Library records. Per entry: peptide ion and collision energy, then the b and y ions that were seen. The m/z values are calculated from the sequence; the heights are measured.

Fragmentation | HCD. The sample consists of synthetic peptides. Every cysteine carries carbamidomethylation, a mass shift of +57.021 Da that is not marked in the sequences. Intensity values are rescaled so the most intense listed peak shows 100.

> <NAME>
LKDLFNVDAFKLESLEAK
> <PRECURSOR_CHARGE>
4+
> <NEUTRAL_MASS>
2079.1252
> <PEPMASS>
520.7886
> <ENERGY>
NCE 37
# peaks
147.1128|46 [y1+],
218.1499|71 [y2+],
242.1863|14 [b2+],
347.1925|16 [y3+],
357.2133|21 [b3+],
366.2080|4 [b6++],
459.2687|44 [y8++],
460.2766|23 [y4+],
470.2973|11 [b4+],
532.8030|23 [y9++],
547.3086|33 [y5+],
568.3215|30 [y10++],
575.3137|8 [y15+++],
617.3657|10 [b5+],
625.8350|42 [y11++],
675.3692|12 [y12++],
676.3512|51 [y6+],
731.4086|30 [b6+],
789.4352|100 [y7+],
917.5302|35 [y8+],
1064.5986|7 [y9+]

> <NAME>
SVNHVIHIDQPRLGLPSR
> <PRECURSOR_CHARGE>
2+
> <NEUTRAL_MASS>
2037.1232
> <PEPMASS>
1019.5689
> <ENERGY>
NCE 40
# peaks
175.1190|18 [y1+],
187.1077|6 [b2+],
262.1510|2 [y2+],
301.1506|5 [b3+],
359.2037|15 [y3+],
438.2096|100 [b4+],
472.2878|4 [y4+],
512.3065|7 [y9++],
529.3093|9 [y5+],
537.2780|75 [b5+],
642.3933|10 [y6+],
650.3621|29 [b6+],
694.8915|8 [y12++],
751.4335|7 [y13++],
787.4210|15 [b7+],
800.9677|4 [y14++],
869.4972|4 [y15++],
895.5472|8 [y8+],
900.5050|7 [b8+],
926.5187|3 [y16++],
1015.5320|14 [b9+],
1023.6058|27 [y9+],
1138.6327|4 [y10+],
1143.5906|4 [b10+],
1251.7168|2 [y11+],
1388.7758|6 [y12+],
1501.8597|3 [y13+]

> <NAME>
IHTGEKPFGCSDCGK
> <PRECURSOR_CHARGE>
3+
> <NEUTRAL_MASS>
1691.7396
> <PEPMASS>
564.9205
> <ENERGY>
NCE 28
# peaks
147.1128|3 [y1+],
204.1343|3 [y2+],
251.1503|47 [b2+],
352.1979|6 [b3+],
364.1649|13 [y3+],
455.7427|1 [b8++],
479.1919|1 [y4+],
514.2022|11 [y9++],
538.2620|2 [b5+],
566.2239|3 [y5+],
578.2497|7 [y10++],
642.7710|1 [y11++],
665.2982|4 [b12++],
666.3569|1 [b6+],
671.2817|17 [y12++],
721.8056|100 [y13++],
726.2545|3 [y6+],
773.8243|1 [b14++],
783.2760|9 [y7+],
790.3350|5 [y14++],
930.3444|3 [y8+],
1027.3972|18 [y9+]

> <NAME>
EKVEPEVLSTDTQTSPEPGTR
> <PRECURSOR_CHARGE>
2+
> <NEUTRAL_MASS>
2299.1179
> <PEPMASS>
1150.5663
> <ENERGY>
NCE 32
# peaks
175.1190|8 [y1+],
258.1448|26 [b2+],
357.2133|54 [b3+],
430.2408|74 [y4+],
486.2558|46 [b4+],
583.3086|4 [b5+],
656.3362|41 [y6+],
712.3512|8 [b6+],
743.3682|29 [y7+],
811.4196|14 [b7+],
844.4159|26 [y8+],
907.9420|21 [y17++],
924.5037|11 [b8+],
972.4745|15 [y9+],
1011.5357|3 [b9+],
1073.5222|46 [y10+],
1086.0449|11 [y20++],
1188.5491|21 [y11+],
1227.6104|7 [b11+],
1289.5968|25 [y12+],
1376.6288|76 [y13+],
1489.7129|71 [y14+],
1588.7812|19 [y15+],
1644.7963|5 [b15+],
1717.8239|8 [y16+],
1814.8767|100 [y17+],
1870.8916|4 [b17+],
1943.9193|17 [y18+]

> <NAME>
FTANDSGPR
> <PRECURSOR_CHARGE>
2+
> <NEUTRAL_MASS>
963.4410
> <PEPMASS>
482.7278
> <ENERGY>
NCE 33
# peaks
175.1190|2 [y1+],
249.1234|14 [b2+],
272.1717|3 [y2+],
329.1932|8 [y3+],
409.1936|1 [y8++],
416.2252|38 [y4+],
531.2521|15 [y5+],
645.2951|36 [y6+],
716.3322|100 [y7+],
817.3799|38 [y8+]

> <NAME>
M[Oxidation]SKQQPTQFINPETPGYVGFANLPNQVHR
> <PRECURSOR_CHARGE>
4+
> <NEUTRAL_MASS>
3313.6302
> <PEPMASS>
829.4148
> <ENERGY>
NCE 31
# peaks
175.1190|19 [y1+],
235.0747|6 [b2+],
312.1779|16 [y2+],
358.6734|2 [b6++],
363.1697|3 [b3+],
375.7039|9 [y6++],
409.1973|8 [b7++],
411.2463|6 [y3+],
473.2266|23 [b8++],
491.2282|9 [b4+],
539.3049|3 [y4+],
546.7607|31 [b9++],
603.3028|5 [b10++],
619.2868|32 [b5+],
626.8309|3 [y11++],
653.3478|6 [y5+],
660.3243|3 [b11++],
666.0060|2 [y18+++],
676.3651|4 [y12++],
716.3396|4 [b6+],
750.4006|100 [y6+],
757.8968|2 [y13++],
786.4075|8 [y14++],
817.3873|9 [b7+],
834.9339|54 [y15++],
863.4846|14 [y7+],
885.4577|17 [y16++],
945.4459|17 [b8+],
977.5275|23 [y8+],
998.5054|33 [y18++],
1047.5134|4 [b28+++],
1048.5647|20 [y9+],
1055.5269|6 [y19++],
1056.5389|5 [y28+++],
1060.5095|2 [b19++],
1092.5143|11 [b9+],
1195.6331|7 [y10+],
1205.5983|5 [b10+],
1252.6545|40 [y11+],
1319.6412|7 [b11+],
1351.7229|13 [y12+],
1514.7863|2 [y13+],
1668.8605|18 [y15+],
1769.9082|2 [y16+]